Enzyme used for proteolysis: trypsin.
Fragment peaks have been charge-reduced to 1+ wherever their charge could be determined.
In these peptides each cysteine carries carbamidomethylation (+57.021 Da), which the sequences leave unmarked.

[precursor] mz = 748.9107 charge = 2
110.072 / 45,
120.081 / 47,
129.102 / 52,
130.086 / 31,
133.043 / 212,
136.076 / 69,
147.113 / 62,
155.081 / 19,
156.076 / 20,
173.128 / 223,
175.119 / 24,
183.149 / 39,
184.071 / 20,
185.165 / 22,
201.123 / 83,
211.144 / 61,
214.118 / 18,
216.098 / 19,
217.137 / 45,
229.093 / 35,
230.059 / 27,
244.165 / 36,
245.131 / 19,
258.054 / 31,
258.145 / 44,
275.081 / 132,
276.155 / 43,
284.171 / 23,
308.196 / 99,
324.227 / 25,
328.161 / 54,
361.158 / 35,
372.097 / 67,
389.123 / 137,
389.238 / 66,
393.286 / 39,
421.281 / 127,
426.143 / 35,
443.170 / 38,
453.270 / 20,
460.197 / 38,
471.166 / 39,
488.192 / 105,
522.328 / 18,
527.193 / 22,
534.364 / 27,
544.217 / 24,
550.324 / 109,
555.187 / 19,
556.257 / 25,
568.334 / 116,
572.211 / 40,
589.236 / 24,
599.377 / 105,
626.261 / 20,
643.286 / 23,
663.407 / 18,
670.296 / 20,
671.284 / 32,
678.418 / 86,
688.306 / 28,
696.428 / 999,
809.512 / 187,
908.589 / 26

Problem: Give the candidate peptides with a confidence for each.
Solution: SICNNVIPPLLEK (confidence 0.99)

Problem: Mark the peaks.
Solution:
696.428	y6+
173.128	a2+
133.043	immonium C(cam)
809.512	y7+
389.123	CNN internal
275.081	CN internal
421.281	IPPL internal
550.324	PPLLE internal
599.377	y5+
488.192	CNNV internal
308.196	IPP internal
678.418	y6-H2O+
201.123	b2+
389.238	y3+
147.113	y1+
211.144	IP internal
328.161	NNV internal
129.102	y1-H2O+
258.145	y2-H2O+
276.155	y2+
572.211	b5-NH3+
183.149	IP-CO internal
229.093	NN internal
361.158	b3+
671.284	b6-NH3+
130.086	y1-NH3+
688.306	b6+
908.589	y8+
324.227	PLL internal
589.236	b5+
670.296	b6-H2O+
453.270	PLLE internal
214.118	NV internal

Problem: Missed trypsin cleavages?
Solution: Zero.

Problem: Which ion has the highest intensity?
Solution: It is y6+ at m/z 696.428: the last 6 residues (PPLLEK), charge 1+.